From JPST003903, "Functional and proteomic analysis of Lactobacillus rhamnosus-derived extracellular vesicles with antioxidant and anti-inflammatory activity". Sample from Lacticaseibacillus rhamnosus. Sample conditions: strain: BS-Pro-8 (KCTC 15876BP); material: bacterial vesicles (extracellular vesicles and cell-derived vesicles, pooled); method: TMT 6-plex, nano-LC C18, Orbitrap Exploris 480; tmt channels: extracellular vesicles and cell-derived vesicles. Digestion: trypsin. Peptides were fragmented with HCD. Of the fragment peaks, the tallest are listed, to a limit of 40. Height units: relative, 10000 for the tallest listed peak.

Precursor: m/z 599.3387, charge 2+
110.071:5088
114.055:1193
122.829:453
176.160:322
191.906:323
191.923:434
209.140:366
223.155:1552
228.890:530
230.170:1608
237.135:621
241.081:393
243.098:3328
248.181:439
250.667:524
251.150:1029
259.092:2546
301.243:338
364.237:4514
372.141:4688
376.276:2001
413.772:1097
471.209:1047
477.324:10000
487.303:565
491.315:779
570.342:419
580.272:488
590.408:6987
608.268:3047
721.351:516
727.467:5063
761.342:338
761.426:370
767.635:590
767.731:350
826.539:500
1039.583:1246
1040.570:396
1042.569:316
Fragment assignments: 110.071 = immonium H, 114.055 = b1, 209.140 = int. VH-CO, 223.155 = int. HI-CO, 230.170 = cleaved tag, 237.135 = int. VH, 241.081 = int. EE-H2O, 243.098 = b2, 251.150 = int. HI, 259.092 = int. EE, 364.237 = y4 2+, 372.141 = b3, 376.276 = y1, 413.772 = y5 2+, 471.209 = b4, 477.324 = y2, 580.272 = a5, 590.408 = y3, 608.268 = b5, 721.351 = b6, 727.467 = y4, 826.539 = y5
Possible peptides: {"(ac)-AEEVHITK(tmt)": "confident, 99%"}
Calculated mass: 1196.6604 Da
Mass error: +2.0 ppm
Bond coverage: 7 of 7
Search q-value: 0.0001
Measured neutral mass: 1196.663 Da
Order not fixed by the main ion series: none